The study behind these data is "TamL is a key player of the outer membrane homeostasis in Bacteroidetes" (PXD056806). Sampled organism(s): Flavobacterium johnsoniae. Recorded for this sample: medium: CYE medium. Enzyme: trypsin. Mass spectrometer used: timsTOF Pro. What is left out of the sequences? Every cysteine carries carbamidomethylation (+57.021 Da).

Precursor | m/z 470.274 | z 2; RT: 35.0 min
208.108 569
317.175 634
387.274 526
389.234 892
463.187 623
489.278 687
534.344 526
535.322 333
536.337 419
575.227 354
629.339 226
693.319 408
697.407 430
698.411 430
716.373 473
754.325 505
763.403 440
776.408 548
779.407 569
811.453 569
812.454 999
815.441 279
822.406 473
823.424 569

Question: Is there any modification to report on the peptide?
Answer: No, none to report.

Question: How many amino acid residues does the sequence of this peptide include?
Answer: 7 residues long.

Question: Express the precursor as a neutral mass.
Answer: The m/z less the proton mass (1.00728), all multiplied by 2, is 938.533 Da.

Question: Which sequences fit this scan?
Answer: KNYFVIR
Chance of being right: 99%
Other contenders: nothing close

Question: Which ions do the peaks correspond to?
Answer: 387.274 [y3], 534.344 [y4], 697.407 [y5], 811.453 [y6]

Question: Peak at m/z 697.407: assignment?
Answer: Identity of m/z 697.407: y5 - the last 5 residues (YFVIR), charge 1+.

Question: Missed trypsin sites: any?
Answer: Uncut after K1; total 1.

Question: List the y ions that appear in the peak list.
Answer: y3, y4, y5 and y6.